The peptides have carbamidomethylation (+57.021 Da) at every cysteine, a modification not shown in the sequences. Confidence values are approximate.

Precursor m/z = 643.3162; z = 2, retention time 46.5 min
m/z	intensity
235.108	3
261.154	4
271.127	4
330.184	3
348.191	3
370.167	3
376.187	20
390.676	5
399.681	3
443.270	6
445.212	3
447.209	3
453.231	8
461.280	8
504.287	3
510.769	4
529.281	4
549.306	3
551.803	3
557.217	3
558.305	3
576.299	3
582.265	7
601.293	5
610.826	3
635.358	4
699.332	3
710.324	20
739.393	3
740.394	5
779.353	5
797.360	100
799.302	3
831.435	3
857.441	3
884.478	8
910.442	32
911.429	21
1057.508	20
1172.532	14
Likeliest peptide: LDFLSQEFMR
ID confidence: near certain, 99%
Alternatives: none found
Calculated mass: 1284.6173 Da; Precursor error: +0.5 ppm; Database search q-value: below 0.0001; From protein: YicC-family protein (CCNA_01752, A0A0H3C858); Organism: Caulobacter vibrioides; Neutral mass: 1284.618 Da
Annotated peaks:
a3 348.191
b3 376.187
y6-NH3++ 390.676
y7-NH3++ 447.209
y3 453.231
b5 576.299
y4 582.265
y5 710.324
y6-H2O 779.353
y6 797.360
y7 910.442
y8 1057.508
y9 1172.532

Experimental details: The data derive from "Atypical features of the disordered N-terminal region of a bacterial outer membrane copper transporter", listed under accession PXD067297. Taxonomy: Caulobacter vibrioides NA1000. Experimental condition: strain: NA1000; medium: PYE. Digestion enzyme: trypsin. Instrument: timsTOF Pro.